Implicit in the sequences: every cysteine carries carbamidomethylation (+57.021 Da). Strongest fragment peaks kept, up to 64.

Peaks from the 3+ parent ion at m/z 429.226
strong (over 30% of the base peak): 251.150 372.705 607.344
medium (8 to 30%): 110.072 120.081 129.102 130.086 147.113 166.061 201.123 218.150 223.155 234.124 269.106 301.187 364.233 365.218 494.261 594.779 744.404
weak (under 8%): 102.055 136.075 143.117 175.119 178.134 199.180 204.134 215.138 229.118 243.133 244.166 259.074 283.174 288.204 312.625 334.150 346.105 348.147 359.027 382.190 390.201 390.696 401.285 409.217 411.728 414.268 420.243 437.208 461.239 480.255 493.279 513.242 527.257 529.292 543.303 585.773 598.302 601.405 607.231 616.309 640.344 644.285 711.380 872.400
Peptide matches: {"MHLFDIDIPGK": "99%"}
Formula: C59H92N14O16S | Calculated mass: 1284.6536 Da | Intensity explained: 26% | Organism: Psylliodes chrysocephalus
Interpreted peaks: 301.19 y(3); 129.10 y(1)-18; 147.11 y(1); 130.09 y(1)-17; 110.07 immonium H; 120.08 immonium F; 269.11 b(2); 382.19 b(3); 204.13 y(2); 644.29 b(5); 529.29 y(5); 414.27 y(4); 872.40 b(7); 513.24 internal HLFD; 283.17 y(3)-18

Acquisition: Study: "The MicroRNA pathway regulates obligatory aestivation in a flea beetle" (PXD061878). The biological material was derived from Psylliodes chrysocephalus. Proteins were subjected to digestion with trypsin. Peptides were fragmented with HCD and the spectra were recorded on Q Exactive.